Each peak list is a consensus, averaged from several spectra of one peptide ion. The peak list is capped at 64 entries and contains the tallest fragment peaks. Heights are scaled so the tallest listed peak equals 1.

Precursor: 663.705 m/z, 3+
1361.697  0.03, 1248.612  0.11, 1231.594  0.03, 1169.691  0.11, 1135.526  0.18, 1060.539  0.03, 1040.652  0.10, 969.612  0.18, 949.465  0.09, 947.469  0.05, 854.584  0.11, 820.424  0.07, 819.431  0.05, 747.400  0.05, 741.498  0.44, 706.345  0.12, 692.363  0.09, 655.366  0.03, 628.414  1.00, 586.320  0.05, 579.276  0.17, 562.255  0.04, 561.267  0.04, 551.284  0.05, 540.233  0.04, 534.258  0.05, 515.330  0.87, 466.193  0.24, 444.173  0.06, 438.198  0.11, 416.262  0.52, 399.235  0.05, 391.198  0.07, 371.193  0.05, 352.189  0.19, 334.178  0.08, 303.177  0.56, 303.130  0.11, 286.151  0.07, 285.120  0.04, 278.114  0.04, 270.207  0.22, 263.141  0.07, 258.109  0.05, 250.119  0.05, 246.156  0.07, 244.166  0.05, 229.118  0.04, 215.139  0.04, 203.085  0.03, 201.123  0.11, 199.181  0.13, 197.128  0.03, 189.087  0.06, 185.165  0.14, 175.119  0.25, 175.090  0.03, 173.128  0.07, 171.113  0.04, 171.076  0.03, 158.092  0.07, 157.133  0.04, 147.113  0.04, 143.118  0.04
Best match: STNYILQEADLLIVLGAR
Assignment confidence: very high, 99%
Lower-ranked matches: nothing close
Molecular formula: C89H149N23O28 | Calculated monoisotopic mass: 1988.0942 Da | Share of listed intensity explained: 80% | Bond coverage: 16 of 17 | Protein match: Acetolactate synthase isozyme 1 large subunit (ilvB, P08142) | Order not fixed by the main ion series: S1-T2
Fragment assignments: 143.118 (internal LG-CO), 158.092 (y(1)-NH3+), 171.076 (b(2)-H2O+), 171.113 (internal LG), 175.119 (y(1)+), 189.087 (b(2)+), 201.123 (internal DL-CO), 229.118 (internal DL), 246.156 (y(2)+), 250.119 (internal NY-CO), 258.109 (internal QE), 278.114 (internal NY), 285.120 (b(3)-H2O+), 286.151 (y(3)-NH3+), 303.130 (b(3)+), 303.177 (y(3)+), 371.193 (internal LQE), 391.198 (internal NYI), 399.235 (y(4)-NH3+), 416.262 (y(4)+), 438.198 (a(4)+), 444.173 (internal QEAD), 466.193 (b(4)+), 515.330 (y(5)+), 551.284 (a(5)+), 561.267 (b(5)-H2O+), 562.255 (b(5)-NH3+), 579.276 (b(5)+), 628.414 (y(6)+), 692.363 (b(6)+), 741.498 (y(7)+), 820.424 (b(7)+), 854.584 (y(8)+), 949.465 (b(8)+), 969.612 (y(9)+), 1040.652 (y(10)+), 1135.526 (b(10)+), 1169.691 (y(11)+), 1231.594 (b(11)-NH3+), 1248.612 (b(11)+), 1361.697 (b(12)+)

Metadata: Species sampled: Escherichia coli. MS/MS fragmentation: HCD.